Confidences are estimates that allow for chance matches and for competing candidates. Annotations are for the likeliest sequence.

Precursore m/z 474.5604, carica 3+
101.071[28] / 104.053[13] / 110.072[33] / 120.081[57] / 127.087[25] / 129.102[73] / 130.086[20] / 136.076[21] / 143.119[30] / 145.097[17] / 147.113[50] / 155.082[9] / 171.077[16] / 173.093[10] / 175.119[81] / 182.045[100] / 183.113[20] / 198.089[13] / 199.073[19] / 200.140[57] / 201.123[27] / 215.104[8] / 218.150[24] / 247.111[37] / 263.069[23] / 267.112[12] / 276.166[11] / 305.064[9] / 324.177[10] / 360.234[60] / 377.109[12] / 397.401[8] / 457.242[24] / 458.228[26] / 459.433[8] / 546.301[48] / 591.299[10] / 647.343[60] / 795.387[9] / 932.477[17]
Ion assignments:
- Imm-M, 104.05
- y1, 175.12
- b2-CH4SO, 199.07
- b2, 263.07
- y6++, 324.18
- y3, 360.23
- b3, 377.11
- y4-NH3, 458.23
- y5, 546.30
- y6, 647.34
- y9, 932.48
Candidate peptides:
1. DM(+15.99)NIDGITADGKR: 0.99
Elemental formula: C56H96N18O23S; Monoisotopic mass: 1420.6616 Da; Matched intensity: 32%; Bond coverage: 7 of 12; Protein: Aminopeptidase AmpS (ampS, P39762); Residues: 387-399; Organism: Bacillus subtilis; Observed mass: 1420.659 Da; Residues the ladder does not order: D1-M2, D5-I7, A9-D10, G11-K12

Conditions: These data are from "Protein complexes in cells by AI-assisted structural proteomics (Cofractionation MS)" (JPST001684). Origin (species): Bacillus subtilis subsp. subtilis str. 168. Recorded for this sample: strain: 168. The protein sample was treated with trypsin for digestion. Analysis was carried out on Q Exactive.